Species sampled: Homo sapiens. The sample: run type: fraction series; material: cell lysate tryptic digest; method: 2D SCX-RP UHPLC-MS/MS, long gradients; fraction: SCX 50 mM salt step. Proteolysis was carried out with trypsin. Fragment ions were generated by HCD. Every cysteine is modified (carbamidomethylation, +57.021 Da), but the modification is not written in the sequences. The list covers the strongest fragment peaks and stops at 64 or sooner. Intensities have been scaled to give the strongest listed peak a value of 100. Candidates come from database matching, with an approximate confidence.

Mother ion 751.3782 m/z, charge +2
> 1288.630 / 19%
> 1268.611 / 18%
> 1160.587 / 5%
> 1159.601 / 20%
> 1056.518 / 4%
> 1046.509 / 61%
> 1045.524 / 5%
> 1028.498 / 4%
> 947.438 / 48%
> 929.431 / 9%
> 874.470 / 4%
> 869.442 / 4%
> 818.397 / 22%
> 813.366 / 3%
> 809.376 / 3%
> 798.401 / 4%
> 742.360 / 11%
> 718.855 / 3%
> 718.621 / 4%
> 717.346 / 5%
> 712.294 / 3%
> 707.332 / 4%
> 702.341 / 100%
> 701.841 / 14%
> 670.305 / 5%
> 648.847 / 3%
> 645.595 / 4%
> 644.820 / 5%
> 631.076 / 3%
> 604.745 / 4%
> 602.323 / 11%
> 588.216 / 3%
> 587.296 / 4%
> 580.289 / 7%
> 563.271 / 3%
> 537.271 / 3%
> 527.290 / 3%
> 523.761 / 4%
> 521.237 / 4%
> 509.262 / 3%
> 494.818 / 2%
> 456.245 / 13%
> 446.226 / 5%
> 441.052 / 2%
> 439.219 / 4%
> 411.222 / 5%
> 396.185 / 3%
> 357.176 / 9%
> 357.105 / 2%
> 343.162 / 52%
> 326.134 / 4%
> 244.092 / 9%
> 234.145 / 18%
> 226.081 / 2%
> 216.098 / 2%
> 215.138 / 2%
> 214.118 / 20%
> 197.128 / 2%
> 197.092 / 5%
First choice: VNEIVETN[Deamidated]RPDSK
Chance of being right: 99%
Chemical formula: C62H104N18O25; Error: -0.1 ppm; Organism: Homo sapiens; Order taken from the database: P10-D11, S12-K13
Fragment assignments: 1046.51: y9, 343.16: b3, 947.44: y8, 818.40: y7, 1159.60: y10, 214.12: b2, 1288.63: y11, 1268.61: b11, 234.15: y2, 701.84: y12^2, 456.25: b4, 602.32: y5, 742.36: precursor-H2O^2, 357.18: int. NEI, 929.43: y8-H2O, 244.09: int. NE, 644.82: y11^2, 446.23: y4, 717.35: y6, 197.09: b2-NH3, 1056.52: b9, 326.13: b3-NH3, 439.22: b4-NH3, 1028.50: y9-H2O, 523.76: y9^2, 216.10: int. NE-CO, 226.08: int. NE-H2O